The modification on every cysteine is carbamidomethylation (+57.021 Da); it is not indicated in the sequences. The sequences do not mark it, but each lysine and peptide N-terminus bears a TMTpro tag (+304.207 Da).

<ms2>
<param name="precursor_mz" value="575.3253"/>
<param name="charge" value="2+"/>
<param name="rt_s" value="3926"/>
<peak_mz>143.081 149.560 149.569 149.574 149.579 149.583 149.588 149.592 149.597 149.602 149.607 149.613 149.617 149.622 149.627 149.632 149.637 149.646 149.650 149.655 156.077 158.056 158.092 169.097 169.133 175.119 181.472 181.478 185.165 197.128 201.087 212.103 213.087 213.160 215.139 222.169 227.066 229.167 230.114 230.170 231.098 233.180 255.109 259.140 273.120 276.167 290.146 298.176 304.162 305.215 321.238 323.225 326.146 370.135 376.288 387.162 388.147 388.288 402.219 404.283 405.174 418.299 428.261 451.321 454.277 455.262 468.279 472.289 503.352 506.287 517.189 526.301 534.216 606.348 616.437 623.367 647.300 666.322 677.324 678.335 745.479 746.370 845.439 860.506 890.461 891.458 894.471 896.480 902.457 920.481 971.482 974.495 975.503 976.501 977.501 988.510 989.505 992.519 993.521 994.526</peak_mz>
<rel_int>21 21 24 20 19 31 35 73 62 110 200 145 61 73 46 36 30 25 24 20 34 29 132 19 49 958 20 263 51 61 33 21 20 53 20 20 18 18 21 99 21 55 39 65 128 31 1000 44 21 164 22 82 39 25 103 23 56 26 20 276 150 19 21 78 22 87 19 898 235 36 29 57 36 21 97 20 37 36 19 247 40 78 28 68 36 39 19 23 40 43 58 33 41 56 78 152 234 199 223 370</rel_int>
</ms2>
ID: VVIEDDR (prob. 0.99)
Mods: only the fixed ones; Molecular formula: C43[13C]7H85N11[15N]2O17; Monoisotopic mass: 1148.6362 Da; Precursor error: -0.1 ppm; Bonds covered: 6 of 6; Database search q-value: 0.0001
Fragment ions: 158.092 y(1)-NH3, 175.119 y(1), 273.120 y(2)-NH3, 290.146 y(2), 305.215 tag ion, 376.288 a(1), 387.162 y(3)-H2O, 388.147 y(3)-NH3, 404.283 b(1), 405.174 y(3), 503.352 b(2), 517.189 y(4)-NH3, 534.216 y(4), 616.437 b(3), 647.300 y(5), 745.479 b(4), 746.370 y(6), 860.506 b(5)

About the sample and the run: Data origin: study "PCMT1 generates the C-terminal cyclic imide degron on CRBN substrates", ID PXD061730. The study's record names Homo sapiens and Mus musculus. Sample conditions: run type: fraction series; material: hippocampus; tmt channels: wild type and Crbn knockout mice (4 each); fraction: 7. For digestion, trypsin was used. The spectra come from Orbitrap Eclipse, and fragmentation was by HCD.